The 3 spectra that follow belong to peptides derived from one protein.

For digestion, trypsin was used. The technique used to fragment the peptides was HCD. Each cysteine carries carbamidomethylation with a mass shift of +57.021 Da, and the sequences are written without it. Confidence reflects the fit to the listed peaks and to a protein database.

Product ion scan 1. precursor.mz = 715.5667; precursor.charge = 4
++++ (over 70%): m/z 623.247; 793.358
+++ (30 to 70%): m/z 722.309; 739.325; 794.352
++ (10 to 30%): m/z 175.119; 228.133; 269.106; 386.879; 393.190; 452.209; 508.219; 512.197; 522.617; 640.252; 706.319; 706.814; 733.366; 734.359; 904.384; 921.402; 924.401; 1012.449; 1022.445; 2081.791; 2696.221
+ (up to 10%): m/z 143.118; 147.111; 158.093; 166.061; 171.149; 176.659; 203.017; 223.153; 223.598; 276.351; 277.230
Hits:
  MHNEQVQGLVSHDGM(ox)TGTQAVDDMSR (very high, 99%)
Peak assignments:
y1-NH3: 158.09
y1: 175.12
int QV: 228.13
b2: 269.11
y3: 393.19
y8-H2O^2: 452.21
y4: 508.22
b4: 512.20
y5: 623.25
b5: 640.25
y6: 722.31
b6: 739.33
y7: 793.36
y8-NH3: 904.38
y8: 921.40
b8: 924.40
y9: 1022.45

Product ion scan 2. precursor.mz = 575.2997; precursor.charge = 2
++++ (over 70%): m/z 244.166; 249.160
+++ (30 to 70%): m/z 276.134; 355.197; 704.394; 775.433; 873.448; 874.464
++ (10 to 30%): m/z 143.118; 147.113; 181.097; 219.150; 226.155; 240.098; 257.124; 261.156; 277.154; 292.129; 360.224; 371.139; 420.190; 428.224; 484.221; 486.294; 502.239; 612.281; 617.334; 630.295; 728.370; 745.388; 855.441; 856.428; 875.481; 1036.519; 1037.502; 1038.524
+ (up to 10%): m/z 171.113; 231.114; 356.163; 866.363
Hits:
  IYQQMLEPK (very high, 99%)
Peak assignments:
y1: 147.11
y2-H2O: 226.16
y2: 244.17
a2: 249.16
int QQ: 257.12
b2: 277.15
int YQ: 292.13
y3-H2O: 355.20
int YQQ: 420.19
y7-H2O^2: 428.22
y4: 486.29
y5: 617.33
y6-NH3: 728.37
y6: 745.39
y7-H2O: 855.44
y7-NH3: 856.43
y7: 873.45
y8: 1036.52
Probable second peptide in the scan: GAFVAGSSIVNK [z=2] - y2 261.16, b3 276.13, y3 360.22, y7 704.39, y8 775.43

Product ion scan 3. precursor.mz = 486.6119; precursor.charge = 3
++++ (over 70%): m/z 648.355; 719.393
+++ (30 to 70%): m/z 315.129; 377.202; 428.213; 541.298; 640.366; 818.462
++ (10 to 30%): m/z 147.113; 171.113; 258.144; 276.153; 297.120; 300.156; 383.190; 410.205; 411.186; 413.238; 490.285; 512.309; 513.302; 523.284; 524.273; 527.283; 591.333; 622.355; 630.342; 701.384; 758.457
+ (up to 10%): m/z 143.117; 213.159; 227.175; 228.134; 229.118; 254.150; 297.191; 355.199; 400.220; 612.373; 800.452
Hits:
  QADLLVVAGTITEK (very high, 99%)
Peak assignments:
int VA-CO: 143.12
y1: 147.11
int VA: 171.11
int LV: 213.16
int LL: 227.18
int VAG: 228.13
int DL: 229.12
y2-H2O: 258.14
y2: 276.15
b3-H2O: 297.12
int ADL: 300.16
b3: 315.13
y3: 377.20
a4: 400.22
b4-H2O: 410.21
b4-NH3: 411.19
int ADLL: 413.24
b4: 428.21
y4: 490.29
a5: 513.30
b5-H2O: 523.28
b5-NH3: 524.27
b5: 541.30
y5: 591.33
a6: 612.37
b6-H2O: 622.36
y6-H2O: 630.34
b6: 640.37
y6: 648.36
y7-H2O: 701.38
y7: 719.39
y8-H2O: 800.45
y8: 818.46

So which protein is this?
NADH-quinone oxidoreductase subunit B (nuoB, Q6MIR4, Bdellovibrio bacteriovorus).

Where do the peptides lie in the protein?
MHNEQVQGLVSHDGMTGTQAVDDMSR (1-26), QADLLVVAGTITEK (84-97), IYQQMLEPK (105-113).

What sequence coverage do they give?
Of 187 residues, they cover 49 (26%).